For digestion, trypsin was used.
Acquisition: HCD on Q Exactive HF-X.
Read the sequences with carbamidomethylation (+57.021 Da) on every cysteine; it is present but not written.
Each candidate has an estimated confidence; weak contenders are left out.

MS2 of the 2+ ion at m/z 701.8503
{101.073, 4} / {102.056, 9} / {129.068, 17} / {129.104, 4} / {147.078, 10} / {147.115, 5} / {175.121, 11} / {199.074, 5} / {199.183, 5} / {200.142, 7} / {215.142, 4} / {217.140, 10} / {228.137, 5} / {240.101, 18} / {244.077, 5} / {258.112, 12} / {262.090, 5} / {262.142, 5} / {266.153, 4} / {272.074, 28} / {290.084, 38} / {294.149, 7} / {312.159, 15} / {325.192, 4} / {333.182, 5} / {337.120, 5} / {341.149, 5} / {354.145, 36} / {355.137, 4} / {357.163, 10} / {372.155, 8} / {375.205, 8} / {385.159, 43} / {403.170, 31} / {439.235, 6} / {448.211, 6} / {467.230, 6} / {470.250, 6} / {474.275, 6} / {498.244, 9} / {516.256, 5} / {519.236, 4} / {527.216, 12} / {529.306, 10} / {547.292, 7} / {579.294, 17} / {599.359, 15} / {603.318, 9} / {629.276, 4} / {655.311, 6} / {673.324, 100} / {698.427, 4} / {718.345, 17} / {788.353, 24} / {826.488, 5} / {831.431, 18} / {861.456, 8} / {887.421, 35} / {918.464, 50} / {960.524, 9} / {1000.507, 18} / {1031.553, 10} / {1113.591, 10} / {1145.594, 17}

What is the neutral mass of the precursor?
Multiplying (m/z − 1.00728) by 2 gives a neutral mass of 1401.686 Da.

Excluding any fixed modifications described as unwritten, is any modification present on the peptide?
None to report.

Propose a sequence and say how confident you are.
EQNLSLDEVAER
Confidence: probable, 90%

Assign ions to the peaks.
immonium Q at 101.073, a1 at 102.056, y1 at 175.121, b2-H2O at 240.101, b2 at 258.112, b3-H2O at 354.145, b3 at 372.155, y3 at 375.205, b4-H2O at 467.230, y4 at 474.275, y5 at 603.318, y6 at 718.345, y7 at 831.431, y8 at 918.464, y9 at 1031.553, y10 at 1145.594
Probably mixed in: ECLIVDPGADADK, 2+, precursor 701.84. Ions: y1 at 147.115, y2 at 262.142, b2 at 290.084, y3 at 333.182, b3 at 403.170, y4 at 448.211, b4 at 516.256, y7 at 673.324, y8 at 788.353, y9 at 887.421, y10 at 1000.507, y11 at 1113.591